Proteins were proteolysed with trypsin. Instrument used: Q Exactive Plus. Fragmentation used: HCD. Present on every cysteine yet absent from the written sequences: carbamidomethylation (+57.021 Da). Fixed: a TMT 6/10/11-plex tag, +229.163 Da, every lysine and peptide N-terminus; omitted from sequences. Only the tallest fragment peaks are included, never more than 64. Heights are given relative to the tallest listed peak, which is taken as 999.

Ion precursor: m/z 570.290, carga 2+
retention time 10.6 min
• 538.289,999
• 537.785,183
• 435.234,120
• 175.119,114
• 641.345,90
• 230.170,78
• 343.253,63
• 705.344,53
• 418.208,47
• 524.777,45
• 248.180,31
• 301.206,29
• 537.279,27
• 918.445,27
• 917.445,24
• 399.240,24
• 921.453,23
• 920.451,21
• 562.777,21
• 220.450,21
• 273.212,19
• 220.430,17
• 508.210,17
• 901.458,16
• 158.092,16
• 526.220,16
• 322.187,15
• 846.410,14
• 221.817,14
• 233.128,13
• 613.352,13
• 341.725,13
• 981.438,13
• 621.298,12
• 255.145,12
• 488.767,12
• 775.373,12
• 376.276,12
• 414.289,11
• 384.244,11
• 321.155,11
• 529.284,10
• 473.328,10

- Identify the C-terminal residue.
  R, that is, arginine.

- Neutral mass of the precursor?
  Mass (neutral) 1138.565 Da, computed as (m/z − 1.00728) × 2.

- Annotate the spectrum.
  y1+ 175.119
y3+ 435.234
y5+ 621.298
b1+ 301.206
b5+ 705.344
y1-NH3+ 158.092
y2-NH3+ 321.155
y3-NH3+ 418.208
y7-CH4SO+ 775.373
b2-CH4SO+ 384.244
b5-CH4SO+ 641.345
b7-CH4SO+ 901.458
a1+ 273.212
prec-CH4SO++ 538.289
tag ion 230.170

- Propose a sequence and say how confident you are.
    AM(ox)AGEPYR - very strong, 99%

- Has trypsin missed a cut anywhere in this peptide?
  No missed cleavages.

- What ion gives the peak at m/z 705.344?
  For m/z 705.344, the assignment is b5+: the first 5 residues (AMAGE), charge 1+.